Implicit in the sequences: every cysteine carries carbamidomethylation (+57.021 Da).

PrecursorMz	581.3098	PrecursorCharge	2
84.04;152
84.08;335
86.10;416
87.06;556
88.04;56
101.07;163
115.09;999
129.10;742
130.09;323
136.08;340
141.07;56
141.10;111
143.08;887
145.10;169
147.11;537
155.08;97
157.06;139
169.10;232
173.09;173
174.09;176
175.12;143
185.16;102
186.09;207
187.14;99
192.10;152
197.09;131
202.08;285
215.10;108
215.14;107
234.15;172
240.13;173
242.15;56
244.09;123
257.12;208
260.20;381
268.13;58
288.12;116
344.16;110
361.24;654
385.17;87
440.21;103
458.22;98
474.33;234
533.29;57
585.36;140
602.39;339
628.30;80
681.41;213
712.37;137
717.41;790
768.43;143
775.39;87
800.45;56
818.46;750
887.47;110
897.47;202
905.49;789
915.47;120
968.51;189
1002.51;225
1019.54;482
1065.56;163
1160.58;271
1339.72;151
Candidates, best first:
1. AANSTDQLTLK	99%
Molecular formula: C48H84N14O19
Theoretical neutral mass: 1160.6037 Da
Error: +1.1 ppm
Matched intensity: 72%
Bond coverage: 9 of 10
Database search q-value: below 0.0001
Precursor neutral mass: 1160.605 Da
Residues whose order the peaks leave open: none
Peak annotations:
115.09 → a2
143.08 → b2
717.41 → y6
905.49 → y8
818.46 → y7
129.10 → y1-H2O
361.24 → y3
87.06 → imm(N)
147.11 → y1
1019.54 → y9
86.10 → imm(L/I)
260.20 → y2
602.39 → y5
84.08 → imm(K-NH3)
130.09 → y1-NH3
202.08 → internal-NS
474.33 → y4
1002.51 → y9-NH3
257.12 → b3
186.09 → internal-AN
174.09 → internal-NS-CO
101.07 → imm(Q)
84.04 → imm(Q-NH3)
585.36 → y5-NH3
244.09 → internal-DQ
344.16 → b4
887.47 → y8-H2O
215.14 → internal-LT
187.14 → internal-LT-CO
458.22 → internal-TDQL
88.04 → imm(D)
800.45 → y7-H2O
242.15 → internal-QL

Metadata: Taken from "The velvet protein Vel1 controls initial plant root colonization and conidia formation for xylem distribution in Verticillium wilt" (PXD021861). organism=Verticillium dahliae JR2. Conditions of this sample: strain: JR2; material: mycelium; medium: potato dextrose medium; time: 72 h growth; extract: GFP-Trap affinity pull-down. Proteins were subjected to digestion with trypsin. Instrument = Q Exactive HF. These are deconvoluted peaks, so an ion of higher charge, the precursor included, can appear at its 1+ m/z.